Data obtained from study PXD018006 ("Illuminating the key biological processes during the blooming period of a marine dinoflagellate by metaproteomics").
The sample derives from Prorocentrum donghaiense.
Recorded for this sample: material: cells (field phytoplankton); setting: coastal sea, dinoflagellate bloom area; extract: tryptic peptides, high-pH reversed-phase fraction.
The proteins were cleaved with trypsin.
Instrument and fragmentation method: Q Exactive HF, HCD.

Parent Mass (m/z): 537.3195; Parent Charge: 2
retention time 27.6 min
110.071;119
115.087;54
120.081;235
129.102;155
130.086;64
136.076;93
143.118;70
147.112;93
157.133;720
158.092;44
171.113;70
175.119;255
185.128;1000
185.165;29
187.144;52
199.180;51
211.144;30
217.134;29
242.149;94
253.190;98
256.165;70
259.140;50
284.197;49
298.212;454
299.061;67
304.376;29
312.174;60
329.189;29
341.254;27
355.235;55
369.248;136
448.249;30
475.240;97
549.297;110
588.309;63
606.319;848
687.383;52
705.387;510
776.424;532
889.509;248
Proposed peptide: ALLAVGTTATR
Confidence: secure, 99%
Modified residues: none | Chemical formula: C46H84N14O15 | Error: +0.4 ppm | Bonds covered: 7 of 10 | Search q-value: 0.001 | Protein: S-adenosylmethionine:tRNA ribosyltransferase-isomerase (PCOR1329_LOCUS65858, A0ABN9WFP5) | Precursor neutral mass: 1072.624 Da | Order taken from the database: A1-L2, T8-T10
Peak assignments:
185.13 → b2
606.32 → y6
157.13 → a2
776.42 → y8
705.39 → y7
298.21 → b3
175.12 → y1
889.51 → y9
369.25 → b4
549.30 → y5
171.11 → internal AV
143.12 → internal AV-CO
588.31 → y6-H2O
687.38 → y7-H2O
259.14 → y2-NH3
284.20 → internal LAV
158.09 → y1-NH3
448.25 → y4
329.19 → y3-H2O
341.25 → a4